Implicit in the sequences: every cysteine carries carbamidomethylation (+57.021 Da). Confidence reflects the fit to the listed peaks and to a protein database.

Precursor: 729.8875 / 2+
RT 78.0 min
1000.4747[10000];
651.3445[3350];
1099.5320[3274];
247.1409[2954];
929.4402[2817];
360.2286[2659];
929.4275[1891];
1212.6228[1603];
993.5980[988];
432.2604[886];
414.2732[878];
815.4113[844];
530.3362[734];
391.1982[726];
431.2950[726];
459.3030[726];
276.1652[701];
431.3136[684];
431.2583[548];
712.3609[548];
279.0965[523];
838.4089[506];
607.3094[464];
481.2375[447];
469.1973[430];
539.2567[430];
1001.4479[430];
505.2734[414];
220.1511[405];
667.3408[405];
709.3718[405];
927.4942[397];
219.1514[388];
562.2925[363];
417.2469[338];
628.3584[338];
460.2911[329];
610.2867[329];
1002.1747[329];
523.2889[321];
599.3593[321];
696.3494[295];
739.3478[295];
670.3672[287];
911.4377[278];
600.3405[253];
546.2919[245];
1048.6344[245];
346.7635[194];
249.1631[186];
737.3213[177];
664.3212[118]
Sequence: VFIVADYFIDTR 99%
PTMs: none; Molecular formula: C70H103N15O19; Calculated monoisotopic mass: 1457.7555 Da; Precursor mass error: +3.4 ppm; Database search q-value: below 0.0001; Organism: Flavobacterium johnsoniae; Order taken from the database: V1-F2, D6-Y7, F8-I9, T11-R12
Peak annotations:
219.1514,a2+
247.1409,b2+
276.1652,y2+
279.0965,internal DY
360.2286,b3+
391.1982,y3+
459.3030,b4+
530.3362,b5+
651.3445,y5+
911.4377,y7-H2O+
929.4402,y7+
1000.4747,y8+
1099.5320,y9+
1212.6228,y10+

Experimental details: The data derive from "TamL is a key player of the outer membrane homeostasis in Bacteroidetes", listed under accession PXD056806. Organism of origin: Flavobacterium johnsoniae. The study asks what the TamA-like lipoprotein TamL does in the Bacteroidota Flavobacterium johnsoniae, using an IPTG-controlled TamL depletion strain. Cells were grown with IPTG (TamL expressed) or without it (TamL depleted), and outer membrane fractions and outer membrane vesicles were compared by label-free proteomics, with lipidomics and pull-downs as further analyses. The sample: medium: CYE medium. Peptides were generated by digestion with trypsin. Mass spectrometer: timsTOF Pro.